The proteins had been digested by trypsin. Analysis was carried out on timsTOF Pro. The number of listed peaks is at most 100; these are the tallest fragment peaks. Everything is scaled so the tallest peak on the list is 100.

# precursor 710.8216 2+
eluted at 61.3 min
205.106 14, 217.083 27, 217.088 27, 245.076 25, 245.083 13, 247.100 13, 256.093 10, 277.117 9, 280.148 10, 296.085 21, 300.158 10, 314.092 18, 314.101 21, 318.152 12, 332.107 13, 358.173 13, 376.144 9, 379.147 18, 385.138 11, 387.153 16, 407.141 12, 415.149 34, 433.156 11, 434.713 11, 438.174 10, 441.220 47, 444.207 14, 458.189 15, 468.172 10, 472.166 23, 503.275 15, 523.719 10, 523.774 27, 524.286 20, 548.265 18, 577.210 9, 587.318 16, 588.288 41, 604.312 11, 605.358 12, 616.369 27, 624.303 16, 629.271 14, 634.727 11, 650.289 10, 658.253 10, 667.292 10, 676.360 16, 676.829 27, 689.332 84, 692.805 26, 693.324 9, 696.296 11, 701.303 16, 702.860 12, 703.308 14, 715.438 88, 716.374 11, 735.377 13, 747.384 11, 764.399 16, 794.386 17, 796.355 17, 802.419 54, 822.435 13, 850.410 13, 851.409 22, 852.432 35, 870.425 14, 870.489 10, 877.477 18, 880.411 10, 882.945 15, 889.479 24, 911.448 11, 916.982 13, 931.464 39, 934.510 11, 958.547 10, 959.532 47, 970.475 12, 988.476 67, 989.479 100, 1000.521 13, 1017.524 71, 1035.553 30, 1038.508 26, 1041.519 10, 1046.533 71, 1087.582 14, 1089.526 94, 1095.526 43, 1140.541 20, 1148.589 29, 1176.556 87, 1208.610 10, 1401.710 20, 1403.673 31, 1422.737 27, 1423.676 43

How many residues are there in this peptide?
It has 12 residues.

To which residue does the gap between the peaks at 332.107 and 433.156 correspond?
The gap equals 101.049 and corresponds to threonine (T), which has a residue mass of 101.048.

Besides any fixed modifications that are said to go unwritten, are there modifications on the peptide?
No modifications to list.

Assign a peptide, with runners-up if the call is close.
DESTGEITFYMK
Confidence in the match: 99%

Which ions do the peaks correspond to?
y(3) 441.220; y(4) 588.288; y(5) 689.332; y(6) 802.419; y(7) 931.464; y(8) 988.476; y(9) 1089.526; y(10) 1176.556; b(2) 245.076; b(3) 332.107; b(4) 433.156; y(8)-H2O 970.475; b(3)-H2O 314.101; b(4)-H2O 415.149; b(5)-H2O 472.166; a(2) 217.083

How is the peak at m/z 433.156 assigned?
That peak, m/z 433.156, is b(4): the first 4 residues (DEST), charge 1+.